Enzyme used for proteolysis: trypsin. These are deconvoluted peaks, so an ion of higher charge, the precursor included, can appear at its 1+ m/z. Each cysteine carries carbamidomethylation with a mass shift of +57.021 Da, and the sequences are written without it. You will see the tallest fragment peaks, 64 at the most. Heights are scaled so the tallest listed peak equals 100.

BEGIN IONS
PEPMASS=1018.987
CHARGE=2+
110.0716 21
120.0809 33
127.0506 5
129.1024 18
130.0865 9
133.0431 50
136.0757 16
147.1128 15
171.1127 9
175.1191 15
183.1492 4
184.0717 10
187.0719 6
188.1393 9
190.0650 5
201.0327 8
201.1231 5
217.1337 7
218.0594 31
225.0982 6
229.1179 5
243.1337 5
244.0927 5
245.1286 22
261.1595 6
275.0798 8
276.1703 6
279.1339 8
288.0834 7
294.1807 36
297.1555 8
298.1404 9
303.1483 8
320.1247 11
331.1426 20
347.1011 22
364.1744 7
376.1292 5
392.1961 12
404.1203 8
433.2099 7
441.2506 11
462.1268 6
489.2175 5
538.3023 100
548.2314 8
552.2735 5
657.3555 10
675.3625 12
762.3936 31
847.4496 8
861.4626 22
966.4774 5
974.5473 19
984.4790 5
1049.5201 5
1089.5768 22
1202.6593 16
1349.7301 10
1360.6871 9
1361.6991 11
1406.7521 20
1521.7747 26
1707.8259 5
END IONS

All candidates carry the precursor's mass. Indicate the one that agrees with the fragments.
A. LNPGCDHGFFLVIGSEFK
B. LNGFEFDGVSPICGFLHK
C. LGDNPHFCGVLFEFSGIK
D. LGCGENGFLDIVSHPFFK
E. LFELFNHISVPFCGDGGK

D
Match counts for b and y ions: 2 for A, 1 for B, 2 for C, 14 for D and 3 for E.

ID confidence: 90%
Ion assignments: 110.0716 Imm-H, 120.0809 Imm-F, 129.1024 y1-18, 130.0865 y1-17, 133.0431 Imm-C(cam), 147.1128 y1, 171.1127 b2, 187.0719 int(GE), 190.0650 int(GC-28), 201.1231 int(LD-28), 217.1337 int(PF-28), 218.0594 int(GC), 225.0982 int(SH), 229.1179 int(LD), 244.0927 int(EN), 245.1286 int(PF), 261.1595 int(FL), 275.0798 int(GCG), 276.1703 y2-18, 294.1807 y2, 303.1483 a3, 331.1426 b3, 347.1011 int(CGE), 392.1961 int(PFF), 433.2099 int(GFLD), 441.2506 y3, 538.3023 y4, 675.3625 y5, 762.3936 y6, 861.4626 y7, 974.5473 y8, 1089.5768 y9, 1202.6593 y10, 1349.7301 y11, 1406.7521 y12